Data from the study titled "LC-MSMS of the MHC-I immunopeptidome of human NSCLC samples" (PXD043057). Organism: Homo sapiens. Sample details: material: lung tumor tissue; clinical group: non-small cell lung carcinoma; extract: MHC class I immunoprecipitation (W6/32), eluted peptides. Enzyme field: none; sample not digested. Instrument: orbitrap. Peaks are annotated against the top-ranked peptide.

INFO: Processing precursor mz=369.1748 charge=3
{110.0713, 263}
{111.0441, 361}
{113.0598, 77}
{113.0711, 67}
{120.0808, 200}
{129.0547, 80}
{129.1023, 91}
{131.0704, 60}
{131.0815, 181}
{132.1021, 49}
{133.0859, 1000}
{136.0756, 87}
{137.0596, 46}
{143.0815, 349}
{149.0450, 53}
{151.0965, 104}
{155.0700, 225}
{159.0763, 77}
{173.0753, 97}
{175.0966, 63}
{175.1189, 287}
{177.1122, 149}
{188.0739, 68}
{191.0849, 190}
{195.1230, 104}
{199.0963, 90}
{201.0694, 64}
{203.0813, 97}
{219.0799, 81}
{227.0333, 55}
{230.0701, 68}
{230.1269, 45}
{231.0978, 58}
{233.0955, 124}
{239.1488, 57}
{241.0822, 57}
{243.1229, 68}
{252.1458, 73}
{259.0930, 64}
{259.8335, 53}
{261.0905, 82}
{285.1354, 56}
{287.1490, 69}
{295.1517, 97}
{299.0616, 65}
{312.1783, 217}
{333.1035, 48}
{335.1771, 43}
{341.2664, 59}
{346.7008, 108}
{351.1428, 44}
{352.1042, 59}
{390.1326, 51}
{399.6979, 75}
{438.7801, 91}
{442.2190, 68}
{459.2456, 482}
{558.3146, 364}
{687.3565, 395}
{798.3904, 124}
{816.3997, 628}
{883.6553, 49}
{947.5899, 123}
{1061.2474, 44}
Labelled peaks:
175.1189: y1 +R
312.1783: y2 +H
459.2456: y3 +F
230.1269: y3++
558.3146: y4 +V
687.3565: y5 +E
816.3997: y6 +E
159.0763: b2 +AS
295.1517: y2-NH3
442.2190: y3-NH3
335.1771: y5-H2O++
798.3904: y6-H2O
399.6979: y6-H2O++
131.0815: a2
191.0849: int(SM-CO)
201.0694: int(SM-H2O)
219.0799: int(SM)
231.0978: int(EE-CO)
233.0955: int(ME-CO)
241.0822: int(EE-H2O)
259.0930: int(EE)
261.0905: int(ME)
285.1354: int(FH)
390.1326: int(MEE)
110.0713: Imm-H
120.0808: Imm-F
Candidate: ASMEEVFHR - confident, 99%
Mods: none | Elemental formula: C47H72N14O15S | Monoisotopic mass: 1104.5022 Da | Bond coverage: 7 of 8 | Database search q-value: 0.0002 | Measured neutral mass: 1104.503 Da | Order taken from the database: A1-S2